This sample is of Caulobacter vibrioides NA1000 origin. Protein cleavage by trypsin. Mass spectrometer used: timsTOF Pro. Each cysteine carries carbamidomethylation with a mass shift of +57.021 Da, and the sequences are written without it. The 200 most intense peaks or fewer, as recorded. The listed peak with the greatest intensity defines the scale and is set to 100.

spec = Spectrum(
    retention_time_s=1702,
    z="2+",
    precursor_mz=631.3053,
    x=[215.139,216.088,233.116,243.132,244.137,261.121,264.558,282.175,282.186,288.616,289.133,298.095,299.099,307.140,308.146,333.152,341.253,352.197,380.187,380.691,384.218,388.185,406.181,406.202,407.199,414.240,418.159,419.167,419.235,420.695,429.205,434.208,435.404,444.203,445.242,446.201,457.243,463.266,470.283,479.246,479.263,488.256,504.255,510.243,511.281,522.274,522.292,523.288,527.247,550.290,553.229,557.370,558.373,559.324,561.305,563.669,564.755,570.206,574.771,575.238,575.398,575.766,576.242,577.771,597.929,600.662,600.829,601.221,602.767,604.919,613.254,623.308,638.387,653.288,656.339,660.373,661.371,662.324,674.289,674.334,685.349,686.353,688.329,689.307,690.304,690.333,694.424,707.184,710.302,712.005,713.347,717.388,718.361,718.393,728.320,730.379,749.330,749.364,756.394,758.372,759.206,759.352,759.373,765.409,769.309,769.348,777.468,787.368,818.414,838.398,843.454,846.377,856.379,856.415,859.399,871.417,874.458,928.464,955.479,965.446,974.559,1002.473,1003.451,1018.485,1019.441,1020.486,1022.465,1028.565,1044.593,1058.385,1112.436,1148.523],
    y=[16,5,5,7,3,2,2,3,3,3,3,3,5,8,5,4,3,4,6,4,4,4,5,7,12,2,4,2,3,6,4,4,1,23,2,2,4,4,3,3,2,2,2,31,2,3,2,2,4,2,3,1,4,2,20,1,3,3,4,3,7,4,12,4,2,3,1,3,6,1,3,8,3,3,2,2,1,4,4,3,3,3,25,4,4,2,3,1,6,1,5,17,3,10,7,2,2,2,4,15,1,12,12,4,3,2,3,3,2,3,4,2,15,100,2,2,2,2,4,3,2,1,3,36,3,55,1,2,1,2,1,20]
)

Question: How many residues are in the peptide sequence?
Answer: The peptide is 10 residues long.

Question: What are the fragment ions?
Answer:
a_2+	215.139
b_2+	243.132
y_2-H2O+	289.133
y_2+	307.140
y_6++	380.187
y_6++ 13C	380.691
b_3-H2O+	388.185
b_3+	406.202
y_3+	444.203
internal YPAL	445.242
y_8++	510.243
y_9++	574.771
y_4+	575.238
y_5+	688.329
y_6+	759.352
b_7+	818.414
y_7+	856.415
b_8+	955.479
y_8-NH3+	1002.473
y_9+	1148.523

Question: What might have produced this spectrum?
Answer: IEYPALMHCK
Match probability: 0.99
Also possible: none

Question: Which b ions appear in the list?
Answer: b2, b3, b7 and b8.

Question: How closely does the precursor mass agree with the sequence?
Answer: Calculated m/z 631.3070 implies an error of -2.7 ppm.

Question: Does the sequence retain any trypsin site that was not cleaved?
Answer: Missed cleavages: none.